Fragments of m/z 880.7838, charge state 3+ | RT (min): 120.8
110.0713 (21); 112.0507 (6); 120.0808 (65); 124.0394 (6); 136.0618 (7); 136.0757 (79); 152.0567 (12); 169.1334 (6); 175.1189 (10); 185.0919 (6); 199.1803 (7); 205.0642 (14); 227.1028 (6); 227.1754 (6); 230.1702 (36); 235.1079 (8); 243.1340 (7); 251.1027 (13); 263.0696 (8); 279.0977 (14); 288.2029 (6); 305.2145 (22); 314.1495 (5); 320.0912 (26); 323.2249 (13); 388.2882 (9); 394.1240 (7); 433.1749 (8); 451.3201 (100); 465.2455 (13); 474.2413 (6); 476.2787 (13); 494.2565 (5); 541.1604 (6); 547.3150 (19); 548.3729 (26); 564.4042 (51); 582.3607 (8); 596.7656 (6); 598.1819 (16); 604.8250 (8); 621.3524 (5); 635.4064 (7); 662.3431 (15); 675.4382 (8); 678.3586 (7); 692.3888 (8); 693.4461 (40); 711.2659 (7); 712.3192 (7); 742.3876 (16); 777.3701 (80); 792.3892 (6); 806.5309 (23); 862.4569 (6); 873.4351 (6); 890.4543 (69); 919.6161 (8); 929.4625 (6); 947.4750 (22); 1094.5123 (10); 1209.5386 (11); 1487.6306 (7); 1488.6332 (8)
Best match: (+304.21)-GNAN(+0.98)DIGM(+15.99)DYDYALLELK(+304.21) (0.99)
Modifications: a TMTpro tag on the N-terminus, deamidation on N4, oxidation on M8 and a TMTpro tag on K18; Mass error: +0.4 ppm; Explained intensity: 67%; Measured neutral mass: 2639.330 Da; Residues whose order the peaks leave open: G1-N2, Y10-D11, Y12-A13
Explained peaks: 136.08 is immonium Y, 199.18 is internal-LL-CO, 205.06 is internal-GM(+15.99), 227.18 is internal-LL, 235.11 is internal-YA, 243.13 is internal-LE, 251.10 is internal-DY-CO, 263.07 is internal-M(+15.99)D, 279.10 is internal-DY, 305.21 is cleaved tag, 320.09 is internal-GM(+15.99)D, 394.12 is internal-DYD, 433.17 is internal-DIGM(+15.99), 451.32 is y1+, 476.28 is b2+, 541.16 is internal-M(+15.99)DYD, 547.32 is b3+, 564.40 is y2+, 662.34 is b4+, 675.44 is y3-H2O+, 693.45 is y3+, 777.37 is b5+, 806.53 is y4+, 862.46 is a6+, 873.44 is b6-NH3+, 890.45 is b6+, 919.62 is y5+, 929.46 is b7-H2O+, 947.48 is b7+, 1094.51 is b8+, 1209.54 is b9+, 1487.63 is b11+, 1488.63 is b11+ M+1

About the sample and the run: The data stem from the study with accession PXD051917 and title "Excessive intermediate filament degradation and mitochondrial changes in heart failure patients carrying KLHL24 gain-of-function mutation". Sample organism: Homo sapiens. Digestion protease: trypsin. Instrument: Orbitrap Exploris 480, HCD.